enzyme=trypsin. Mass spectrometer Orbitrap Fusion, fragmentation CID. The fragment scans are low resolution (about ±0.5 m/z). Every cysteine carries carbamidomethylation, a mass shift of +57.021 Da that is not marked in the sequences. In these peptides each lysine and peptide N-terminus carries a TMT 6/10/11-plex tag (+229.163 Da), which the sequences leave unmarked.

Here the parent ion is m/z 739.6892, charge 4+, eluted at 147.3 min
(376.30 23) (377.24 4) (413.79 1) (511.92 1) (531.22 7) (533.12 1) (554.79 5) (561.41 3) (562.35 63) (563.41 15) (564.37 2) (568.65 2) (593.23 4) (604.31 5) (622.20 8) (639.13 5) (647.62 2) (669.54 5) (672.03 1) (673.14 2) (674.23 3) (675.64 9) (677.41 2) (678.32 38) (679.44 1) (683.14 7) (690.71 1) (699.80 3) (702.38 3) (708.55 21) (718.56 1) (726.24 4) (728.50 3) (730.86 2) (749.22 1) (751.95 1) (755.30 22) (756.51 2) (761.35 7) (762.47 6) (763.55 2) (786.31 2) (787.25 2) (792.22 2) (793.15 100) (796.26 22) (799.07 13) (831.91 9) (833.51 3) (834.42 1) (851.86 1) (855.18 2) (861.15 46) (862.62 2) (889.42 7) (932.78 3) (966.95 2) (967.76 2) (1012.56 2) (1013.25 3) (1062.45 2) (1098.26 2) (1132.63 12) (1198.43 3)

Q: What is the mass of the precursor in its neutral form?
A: In daltons, 2954.728, from (m/z − 1.00728) × 4.

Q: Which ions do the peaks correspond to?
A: 562.35 (y2); 376.30 (y1); 796.26 (b12^2+); 563.41 (y2 isotope); 1132.63 (b19-NH3^2+ or b19-H2O^2+); 831.91 (y13^2+ or b13^2+); 675.64 (y3); 377.24 (y1 isotope); 833.51 (y5); 1062.45 (b17^2+); 834.42 (y5 isotope)

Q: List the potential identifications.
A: AAPKPVIASALIADSCVASLWK - very strong, 99%

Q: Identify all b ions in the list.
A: b12 and b17.

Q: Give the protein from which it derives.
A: HECT E3 ubiquitin ligase (PAPYR_11101, A0ABQ8U8Q8), residues 1202 to 1223.

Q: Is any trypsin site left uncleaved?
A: Zero missed sites.

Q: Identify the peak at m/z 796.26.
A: The peak at m/z 796.26 comes from b12^2+, that is, the first 12 residues (AAPKPVIASALI), charge 2+.